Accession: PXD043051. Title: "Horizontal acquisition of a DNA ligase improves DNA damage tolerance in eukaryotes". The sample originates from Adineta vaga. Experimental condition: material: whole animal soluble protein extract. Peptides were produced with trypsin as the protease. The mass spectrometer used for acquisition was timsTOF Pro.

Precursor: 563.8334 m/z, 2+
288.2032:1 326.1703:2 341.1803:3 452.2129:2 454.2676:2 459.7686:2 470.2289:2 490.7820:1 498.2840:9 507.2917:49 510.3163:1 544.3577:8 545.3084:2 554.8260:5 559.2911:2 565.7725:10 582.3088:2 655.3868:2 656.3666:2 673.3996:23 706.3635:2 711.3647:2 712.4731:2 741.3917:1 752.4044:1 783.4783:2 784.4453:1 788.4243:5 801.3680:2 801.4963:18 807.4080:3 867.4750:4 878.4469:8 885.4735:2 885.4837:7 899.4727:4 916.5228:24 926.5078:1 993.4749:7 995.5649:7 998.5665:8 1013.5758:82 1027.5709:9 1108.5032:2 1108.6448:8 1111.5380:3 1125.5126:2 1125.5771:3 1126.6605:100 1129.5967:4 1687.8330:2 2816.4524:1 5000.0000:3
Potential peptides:
* LPDKEQIRK [very strong]
PTMs: none
Calculated mass: 1125.6506 Da
Precursor mass error: +1.5 ppm
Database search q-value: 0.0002
Measured neutral mass: 1125.652 Da
Order taken from the database: I7-R8
Fragment annotation: 1126.6605 prec, 1013.5758 y8, 507.2917 y8++, 916.5228 y7, 673.3996 y5, 801.4963 y6, 498.2840 y8-H2O++, 544.3577 y4, 995.5649 y8-H2O, 554.8260 prec-H2O++, 341.1803 int. PDK, 470.2289 int. PDKE, 783.4783 y6-H2O, 655.3868 y5-H2O, 711.3647 b6, 454.2676 b4, 326.1703 b3, 490.7820 b8++